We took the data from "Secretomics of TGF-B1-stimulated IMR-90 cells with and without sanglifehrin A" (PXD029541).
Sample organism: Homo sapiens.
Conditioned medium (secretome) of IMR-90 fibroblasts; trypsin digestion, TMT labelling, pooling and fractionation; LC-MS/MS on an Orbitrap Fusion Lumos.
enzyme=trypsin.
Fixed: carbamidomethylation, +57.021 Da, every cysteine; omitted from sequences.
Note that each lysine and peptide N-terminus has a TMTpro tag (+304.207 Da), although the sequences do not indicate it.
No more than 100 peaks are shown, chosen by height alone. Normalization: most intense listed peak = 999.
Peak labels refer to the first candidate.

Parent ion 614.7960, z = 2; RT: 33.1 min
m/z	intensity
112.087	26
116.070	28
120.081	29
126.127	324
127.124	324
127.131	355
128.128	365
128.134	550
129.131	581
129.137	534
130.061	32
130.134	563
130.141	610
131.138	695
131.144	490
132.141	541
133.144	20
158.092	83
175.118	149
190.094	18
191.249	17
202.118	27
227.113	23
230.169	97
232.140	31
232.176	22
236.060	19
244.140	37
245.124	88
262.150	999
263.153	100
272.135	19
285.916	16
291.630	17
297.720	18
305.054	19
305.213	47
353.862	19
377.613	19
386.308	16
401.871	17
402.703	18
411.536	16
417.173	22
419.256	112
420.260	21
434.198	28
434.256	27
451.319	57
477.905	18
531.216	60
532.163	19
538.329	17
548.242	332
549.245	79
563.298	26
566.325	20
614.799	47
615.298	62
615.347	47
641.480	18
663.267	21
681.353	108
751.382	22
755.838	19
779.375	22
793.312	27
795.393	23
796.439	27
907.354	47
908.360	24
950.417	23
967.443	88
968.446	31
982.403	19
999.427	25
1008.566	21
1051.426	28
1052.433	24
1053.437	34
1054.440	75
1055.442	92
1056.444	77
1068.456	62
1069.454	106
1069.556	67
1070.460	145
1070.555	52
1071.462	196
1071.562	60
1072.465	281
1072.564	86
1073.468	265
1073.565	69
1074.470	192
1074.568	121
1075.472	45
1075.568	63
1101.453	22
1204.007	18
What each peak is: {"175.118": "y1 +R", "262.150": "y2 +S", "434.198": "y4 +GD", "548.242": "y5 +N", "663.267": "y6 +D", "419.256": "b1 +N", "566.325": "b2 +F", "681.353": "b3 +D", "795.393": "b4 +N", "967.443": "b6 +GD", "158.092": "y1-NH3", "244.140": "y2-H2O", "245.124": "y2-NH3", "417.173": "y4-NH3", "531.216": "y5-NH3", "793.312": "y7-NH3", "950.417": "b6-NH3", "538.329": "a2", "614.799": "p 2+", "112.087": "R-NH3 immonium", "120.081": "F immonium", "305.213": "whole tag", "126.127": "reporter ion", "127.124": "reporter ion", "127.131": "reporter ion", "128.128": "reporter ion", "128.134": "reporter ion", "129.131": "reporter ion", "129.137": "reporter ion", "130.134": "reporter ion", "130.141": "reporter ion", "131.138": "reporter ion", "131.144": "reporter ion", "132.141": "reporter ion", "133.144": "reporter ion", "263.153": "y2 isotope", "420.260": "b1 isotope", "549.245": "y5 isotope", "615.298": "p 2+ isotope", "968.446": "b6 isotope"}
First choice: NFDNGDSR (secure, 99%)
PTMs: only the fixed ones
Mass error: -2.5 ppm
Bond coverage: 6 of 7
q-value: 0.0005
From protein: Follistatin-related protein 1 (FSTL1, Q12841)
Protein positions: 155-162
Organism: Homo sapiens
Neutral mass: 1227.577 Da